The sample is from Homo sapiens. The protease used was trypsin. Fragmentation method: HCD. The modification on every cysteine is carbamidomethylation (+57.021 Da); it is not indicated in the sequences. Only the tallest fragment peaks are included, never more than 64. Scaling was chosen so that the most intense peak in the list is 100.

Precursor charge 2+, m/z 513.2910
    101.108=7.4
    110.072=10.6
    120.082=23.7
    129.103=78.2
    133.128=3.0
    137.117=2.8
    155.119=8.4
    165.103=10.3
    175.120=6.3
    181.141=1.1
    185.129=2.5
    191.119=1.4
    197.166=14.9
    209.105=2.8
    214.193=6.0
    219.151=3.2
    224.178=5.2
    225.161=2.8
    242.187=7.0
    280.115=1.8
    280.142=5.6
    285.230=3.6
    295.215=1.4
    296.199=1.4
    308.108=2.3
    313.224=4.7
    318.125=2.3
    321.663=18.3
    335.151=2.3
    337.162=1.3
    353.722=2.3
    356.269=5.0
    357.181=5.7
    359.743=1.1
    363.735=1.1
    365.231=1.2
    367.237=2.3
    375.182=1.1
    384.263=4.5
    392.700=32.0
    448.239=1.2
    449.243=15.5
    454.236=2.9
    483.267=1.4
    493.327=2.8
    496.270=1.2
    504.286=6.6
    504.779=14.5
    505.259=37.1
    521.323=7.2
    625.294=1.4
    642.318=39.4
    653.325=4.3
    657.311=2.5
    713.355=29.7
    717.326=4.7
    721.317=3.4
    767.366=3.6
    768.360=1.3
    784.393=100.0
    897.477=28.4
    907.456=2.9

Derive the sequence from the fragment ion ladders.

Converting the precursor at m/z 513.2910 (2+) to neutral mass gives 1024.567 Da.

From a start of water plus a proton (19.018), the y ions read from the C-terminal end:
y1 175.120: +156.102 = R
y2 335.151: +160.031 = C(+57.02)
y3 448.239: +113.088 = L/I
y4 505.259: +57.020 = G
y5 642.318: +137.059 = H
y6 713.355: +71.037 = A
y7 784.393: +71.038 = A
y8 897.477: +113.084 = L/I
Delta (MH+ - last y): 128.10 = K

For the b series, read from the N-terminus and start from a proton (1.007):
b2 242.187: +241.180 = perhaps K + L/I (order unknown)
b3 313.224: +71.037 = A
b4 384.263: +71.039 = A
b5 521.323: +137.060 = H

For the matched peptide, KIAAHGLCR, the calculated mass is 1024.560 Da. These steps cannot tell L from I.

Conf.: 99%
Peaks accounted for: 175.120 y_1, 335.151 y_2, 448.239 y_3, 505.259 y_4, 642.318 y_5, 321.663 y_5++, 713.355 y_6, 357.181 y_6++, 784.393 y_7, 392.700 y_7++, 897.477 y_8, 449.243 y_8++, 242.187 b_2, 313.224 b_3, 384.263 b_4, 521.323 b_5, 318.125 y_2-NH3, 625.294 y_5-NH3, 767.366 y_7-NH3, 224.178 b_2-H2O, 225.161 b_2-NH3, 295.215 b_3-H2O, 296.199 b_3-NH3, 367.237 b_4-NH3, 101.108 a_1, 214.193 a_2, 285.230 a_3, 356.269 a_4, 493.327 a_5, 504.286 precursor-H2O++, 504.779 precursor-NH3++, 185.129 IA internal, 209.105 AH internal, 280.142 AAH internal, 337.162 AAHG internal, 110.072 immonium H